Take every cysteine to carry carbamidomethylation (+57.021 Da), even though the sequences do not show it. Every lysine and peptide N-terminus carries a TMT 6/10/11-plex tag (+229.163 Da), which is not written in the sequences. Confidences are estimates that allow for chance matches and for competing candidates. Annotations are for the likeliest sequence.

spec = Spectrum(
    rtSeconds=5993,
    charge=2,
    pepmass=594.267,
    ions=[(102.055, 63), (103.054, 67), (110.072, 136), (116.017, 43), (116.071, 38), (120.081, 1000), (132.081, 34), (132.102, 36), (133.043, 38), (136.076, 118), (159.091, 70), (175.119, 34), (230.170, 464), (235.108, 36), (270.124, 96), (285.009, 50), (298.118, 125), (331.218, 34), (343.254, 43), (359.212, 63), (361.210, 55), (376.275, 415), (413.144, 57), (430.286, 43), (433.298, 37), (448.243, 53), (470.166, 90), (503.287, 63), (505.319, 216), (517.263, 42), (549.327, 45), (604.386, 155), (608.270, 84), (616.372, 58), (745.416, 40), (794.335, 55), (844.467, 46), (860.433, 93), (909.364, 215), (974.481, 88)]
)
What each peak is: 132.10 y1 +L, 361.21 b1 +M, 448.24 b2 +S, 608.27 b3 +C, 794.34 b5 +AD, 909.36 b6 +D, 120.08 Imm-F, 133.04 Imm-C(cam), 230.17 cleaved tag
ID: MSCADDFL
P(correct): 0.75
Measured neutral mass: 1186.519 Da

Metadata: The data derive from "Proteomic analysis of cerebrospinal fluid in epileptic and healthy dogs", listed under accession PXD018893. The sample derives from Canis lupus familiaris. The sample: material: cerebrospinal fluid. Cleavage enzyme: trypsin. Recorded on Q Exactive Plus.